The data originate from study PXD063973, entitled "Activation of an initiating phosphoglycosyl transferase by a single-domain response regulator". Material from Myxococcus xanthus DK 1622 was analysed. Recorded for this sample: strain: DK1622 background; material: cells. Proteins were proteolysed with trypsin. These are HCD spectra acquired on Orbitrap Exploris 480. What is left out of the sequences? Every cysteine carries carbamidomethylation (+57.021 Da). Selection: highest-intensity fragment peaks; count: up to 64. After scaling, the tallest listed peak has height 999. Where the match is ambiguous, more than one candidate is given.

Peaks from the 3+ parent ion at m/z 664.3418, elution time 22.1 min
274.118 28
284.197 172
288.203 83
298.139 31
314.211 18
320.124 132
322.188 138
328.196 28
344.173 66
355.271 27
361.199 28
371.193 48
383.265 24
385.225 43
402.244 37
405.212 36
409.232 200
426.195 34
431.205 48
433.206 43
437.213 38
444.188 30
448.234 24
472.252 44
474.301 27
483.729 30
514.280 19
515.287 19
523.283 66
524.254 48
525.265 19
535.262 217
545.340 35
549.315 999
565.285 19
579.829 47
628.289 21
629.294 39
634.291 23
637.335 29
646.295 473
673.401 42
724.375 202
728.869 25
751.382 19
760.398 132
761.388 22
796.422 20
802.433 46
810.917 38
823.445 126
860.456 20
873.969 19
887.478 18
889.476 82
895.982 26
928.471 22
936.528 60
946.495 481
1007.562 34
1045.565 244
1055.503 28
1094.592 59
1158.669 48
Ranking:
1) LEQTPEAQSALVSIDPHR (0.99)
Mods: none
Monoisotopic mass: 1990.0120 Da
Intensity explained: 19%
Bond coverage: 10 of 17
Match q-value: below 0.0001
Protein match: Penicillin-binding protein 1A (MXAN_5911, Q1CZX5)
Organism: Myxococcus xanthus
Measured neutral mass: 1990.004 Da
Stretches of unproven order: L1-Q3, P5-Q8, P16-R18
Assignments: 409.232 y3 | 524.254 y4 | 637.335 y5 | 724.375 y6 | 823.445 y7 | 936.528 y8 | 1007.562 y9 | 1094.592 y10 | 760.398 y14++ | 810.917 y15++ | 371.193 b3 | 1055.503 b10 | 751.382 y14-H2O++
Probably mixed in: VAIVGSEQASVLR (2+), giving 284.197 b3 | 288.203 y2 | 383.265 b4 | 474.301 y4 | 545.340 y5 | 673.401 y6 | 889.476 y8 | 946.495 y9 | 1045.565 y10